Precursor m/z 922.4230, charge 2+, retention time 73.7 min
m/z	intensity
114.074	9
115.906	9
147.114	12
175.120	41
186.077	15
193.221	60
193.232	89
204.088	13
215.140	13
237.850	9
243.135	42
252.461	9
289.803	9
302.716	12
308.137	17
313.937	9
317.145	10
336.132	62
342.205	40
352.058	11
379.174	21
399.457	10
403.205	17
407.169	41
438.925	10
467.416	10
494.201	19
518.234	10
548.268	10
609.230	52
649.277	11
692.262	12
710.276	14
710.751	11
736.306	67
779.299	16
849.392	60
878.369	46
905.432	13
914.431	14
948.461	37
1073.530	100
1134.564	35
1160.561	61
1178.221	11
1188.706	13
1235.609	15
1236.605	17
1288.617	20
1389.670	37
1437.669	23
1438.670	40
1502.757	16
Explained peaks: 175.120 = y1 +R, 403.205 = y3 +NN, 518.234 = y4 +D, 649.277 = y5 +M, 736.306 = y6 +S, 849.392 = y7 +L, 948.461 = y8 +V, 1134.564 = y10 +SV, 1235.609 = y11 +T, 1437.669 = y13 +SD, 336.132 = b3 +(pyro)-QSH, 407.169 = b4 +A, 494.201 = b5 +S, 609.230 = b6 +D, 710.276 = b7 +T, 692.262 = b7-18, 779.299 = b8-18, 878.369 = b9-18, 308.137 = a3, 379.174 = a4, 1236.605 = y11 isotope, 1438.670 = y13 isotope
Top hit: (pyro)-QSHASDTSVVLSMDNNR
How sure: 0.99
Formula: C73H118N24O30S | Calculated monoisotopic mass: 1842.8166 Da | Mass error: +8.0 ppm | Bonds covered: 12 of 16 | Source protein: Keratin, type II cytoskeletal 2 oral (KRT76, Q01546) | Residues: 330-346 | Taxon: Homo sapiens | Observed mass: 1842.831 Da | Residues whose order the peaks leave open: Q1-H3, S8-V9

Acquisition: Sample origin: Homo sapiens. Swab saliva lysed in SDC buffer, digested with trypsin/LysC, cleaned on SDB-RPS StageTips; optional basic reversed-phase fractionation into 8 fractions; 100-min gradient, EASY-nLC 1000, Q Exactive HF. Sample conditions: material: saliva; clinical group: healthy. MS2 fragmentation method: HCD.